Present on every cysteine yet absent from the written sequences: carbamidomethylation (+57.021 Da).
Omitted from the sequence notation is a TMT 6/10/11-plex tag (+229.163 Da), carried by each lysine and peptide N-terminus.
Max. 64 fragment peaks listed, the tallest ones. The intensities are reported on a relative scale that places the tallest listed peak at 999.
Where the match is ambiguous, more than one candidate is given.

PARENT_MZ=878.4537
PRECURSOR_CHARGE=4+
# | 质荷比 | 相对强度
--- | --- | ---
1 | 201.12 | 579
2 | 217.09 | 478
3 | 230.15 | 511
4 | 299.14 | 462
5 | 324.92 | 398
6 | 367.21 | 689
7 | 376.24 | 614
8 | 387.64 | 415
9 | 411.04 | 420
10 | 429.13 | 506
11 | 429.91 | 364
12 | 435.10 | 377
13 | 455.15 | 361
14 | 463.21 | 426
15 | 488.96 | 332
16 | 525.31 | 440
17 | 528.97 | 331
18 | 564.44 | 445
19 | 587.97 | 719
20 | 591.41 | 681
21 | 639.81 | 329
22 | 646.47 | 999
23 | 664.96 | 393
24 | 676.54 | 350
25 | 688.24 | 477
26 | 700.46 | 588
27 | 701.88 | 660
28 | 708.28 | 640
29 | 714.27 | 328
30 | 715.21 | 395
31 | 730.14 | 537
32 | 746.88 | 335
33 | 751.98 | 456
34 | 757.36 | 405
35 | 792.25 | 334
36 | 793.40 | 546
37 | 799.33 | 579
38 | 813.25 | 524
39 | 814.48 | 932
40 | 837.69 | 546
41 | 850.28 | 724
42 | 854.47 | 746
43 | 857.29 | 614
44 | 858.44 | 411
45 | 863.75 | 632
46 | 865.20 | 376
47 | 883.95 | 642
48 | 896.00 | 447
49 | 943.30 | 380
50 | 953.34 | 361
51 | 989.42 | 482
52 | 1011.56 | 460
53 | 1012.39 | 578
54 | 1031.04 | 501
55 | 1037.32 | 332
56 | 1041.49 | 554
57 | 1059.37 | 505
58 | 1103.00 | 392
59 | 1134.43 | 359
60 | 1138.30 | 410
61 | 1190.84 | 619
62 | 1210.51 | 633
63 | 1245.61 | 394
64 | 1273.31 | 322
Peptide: no reliable match
Precursor neutral mass: 3509.786 Da

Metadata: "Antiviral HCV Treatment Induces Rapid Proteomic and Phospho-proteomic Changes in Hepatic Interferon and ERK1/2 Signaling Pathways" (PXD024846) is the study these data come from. The sample originates from Homo sapiens. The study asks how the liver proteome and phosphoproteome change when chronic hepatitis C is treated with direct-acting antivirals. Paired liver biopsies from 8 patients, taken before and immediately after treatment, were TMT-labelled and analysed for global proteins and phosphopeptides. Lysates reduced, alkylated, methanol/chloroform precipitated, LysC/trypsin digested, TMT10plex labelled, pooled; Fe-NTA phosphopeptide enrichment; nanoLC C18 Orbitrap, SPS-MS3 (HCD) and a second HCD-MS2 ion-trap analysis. Recorded for this sample: material: liver biopsy; clinical group: chronic hepatitis C virus infection; treatment: before and after direct-acting antiviral therapy mixed in TMT plex. Note that the instrument was Orbitrap Fusion. Low-resolution MS/MS; allow 0.5 m/z on fragment masses.